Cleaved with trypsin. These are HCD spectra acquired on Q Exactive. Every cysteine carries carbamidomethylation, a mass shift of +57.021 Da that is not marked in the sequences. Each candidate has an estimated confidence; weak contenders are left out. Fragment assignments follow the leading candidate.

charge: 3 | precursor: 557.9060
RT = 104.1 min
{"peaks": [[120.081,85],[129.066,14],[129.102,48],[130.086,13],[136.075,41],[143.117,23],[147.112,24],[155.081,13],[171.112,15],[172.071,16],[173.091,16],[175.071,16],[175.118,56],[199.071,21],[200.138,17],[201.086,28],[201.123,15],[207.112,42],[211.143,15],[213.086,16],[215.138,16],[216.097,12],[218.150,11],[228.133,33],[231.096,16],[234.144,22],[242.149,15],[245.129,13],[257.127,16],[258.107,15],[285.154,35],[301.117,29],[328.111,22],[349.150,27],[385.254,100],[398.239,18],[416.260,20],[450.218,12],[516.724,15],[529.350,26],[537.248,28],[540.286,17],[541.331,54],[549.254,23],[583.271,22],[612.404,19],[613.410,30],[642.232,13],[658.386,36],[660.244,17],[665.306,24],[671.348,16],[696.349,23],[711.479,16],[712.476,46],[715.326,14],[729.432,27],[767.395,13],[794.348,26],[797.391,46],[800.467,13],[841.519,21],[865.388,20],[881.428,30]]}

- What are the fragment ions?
  imm F	120.081
y1-H2O	129.102
y1-NH3	130.086
y1	147.112
y3-H2O++	173.091
a2	175.071
y2	234.144
y4	450.218
y5	537.248
b7-H2O	642.232
b7	660.244
y6	665.306
y7	794.348
y8	865.388

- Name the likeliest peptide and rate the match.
  DSGAEAEFAEQSSESK (very strong)

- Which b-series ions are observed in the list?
  b7.

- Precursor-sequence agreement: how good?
  Error +3.2 ppm vs. calculated m/z 557.9042.